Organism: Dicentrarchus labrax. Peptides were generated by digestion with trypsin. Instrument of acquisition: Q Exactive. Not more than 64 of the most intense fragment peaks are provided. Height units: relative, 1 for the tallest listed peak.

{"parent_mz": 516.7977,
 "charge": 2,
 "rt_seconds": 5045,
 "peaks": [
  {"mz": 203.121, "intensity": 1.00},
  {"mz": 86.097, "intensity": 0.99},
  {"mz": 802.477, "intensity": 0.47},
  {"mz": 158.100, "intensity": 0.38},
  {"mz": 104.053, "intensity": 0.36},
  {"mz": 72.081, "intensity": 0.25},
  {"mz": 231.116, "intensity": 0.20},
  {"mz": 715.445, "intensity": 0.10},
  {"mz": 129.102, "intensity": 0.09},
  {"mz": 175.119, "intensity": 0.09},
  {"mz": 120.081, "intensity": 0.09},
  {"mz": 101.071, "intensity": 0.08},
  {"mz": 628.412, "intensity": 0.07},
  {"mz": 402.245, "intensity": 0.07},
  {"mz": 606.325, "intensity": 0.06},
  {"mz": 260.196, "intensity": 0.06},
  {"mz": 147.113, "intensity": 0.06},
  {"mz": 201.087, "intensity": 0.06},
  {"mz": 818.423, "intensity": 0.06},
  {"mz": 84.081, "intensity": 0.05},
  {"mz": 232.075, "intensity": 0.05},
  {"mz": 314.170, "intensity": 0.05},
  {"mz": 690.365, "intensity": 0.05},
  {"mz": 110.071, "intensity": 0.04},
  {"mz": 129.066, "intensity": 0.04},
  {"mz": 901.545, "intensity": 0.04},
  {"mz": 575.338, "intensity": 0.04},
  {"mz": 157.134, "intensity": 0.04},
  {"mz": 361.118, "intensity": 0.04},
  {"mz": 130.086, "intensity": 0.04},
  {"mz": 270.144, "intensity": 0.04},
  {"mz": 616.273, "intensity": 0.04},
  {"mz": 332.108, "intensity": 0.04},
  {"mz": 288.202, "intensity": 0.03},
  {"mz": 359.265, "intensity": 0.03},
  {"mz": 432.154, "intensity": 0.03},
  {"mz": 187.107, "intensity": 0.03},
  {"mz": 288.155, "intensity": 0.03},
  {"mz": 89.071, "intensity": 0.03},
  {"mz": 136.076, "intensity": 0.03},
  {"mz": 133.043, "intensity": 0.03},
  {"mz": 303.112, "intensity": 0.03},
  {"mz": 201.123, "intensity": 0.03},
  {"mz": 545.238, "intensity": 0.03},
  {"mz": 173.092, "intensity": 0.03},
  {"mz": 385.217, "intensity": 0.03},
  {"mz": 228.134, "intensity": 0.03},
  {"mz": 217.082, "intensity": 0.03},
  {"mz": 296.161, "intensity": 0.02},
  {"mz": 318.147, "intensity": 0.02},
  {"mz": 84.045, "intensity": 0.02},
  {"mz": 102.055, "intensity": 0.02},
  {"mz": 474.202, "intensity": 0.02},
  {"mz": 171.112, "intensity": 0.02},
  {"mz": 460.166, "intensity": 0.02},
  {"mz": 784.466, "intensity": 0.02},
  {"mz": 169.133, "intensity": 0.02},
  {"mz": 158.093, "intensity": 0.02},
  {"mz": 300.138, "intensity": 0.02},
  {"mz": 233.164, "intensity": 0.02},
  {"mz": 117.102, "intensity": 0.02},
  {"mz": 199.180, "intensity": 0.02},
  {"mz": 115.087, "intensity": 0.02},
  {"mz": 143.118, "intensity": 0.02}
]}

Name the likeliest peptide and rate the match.
MVSSLLNLR
Match probability: 0.99
Also possible: none in contention

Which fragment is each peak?
* 72.081 = imm. V
* 86.097 = imm. L/I
* 104.053 = imm. M
* 158.093 = y1-17
* 175.119 = y1
* 187.107 = internal VS
* 201.123 = internal SL
* 203.121 = a2
* 228.134 = internal LN
* 231.116 = b2
* 270.144 = internal SSL-18
* 288.155 = internal SSL
* 288.202 = y2
* 300.138 = b3-18
* 318.147 = b3
* 385.217 = y3-17
* 402.245 = y3
* 628.412 = y5
* 715.445 = y6
* 784.466 = y7-18
* 802.477 = y7
* 901.545 = y8
Probably co-isolated: AC(cam)AELALGADSEVLK (3+), giving y1 147.113, b2 232.075, y2 260.196, b3 303.112, y3 359.265, b4 432.154, b5 545.238, y5 575.338, b6 616.273, y6 690.365, y8 818.423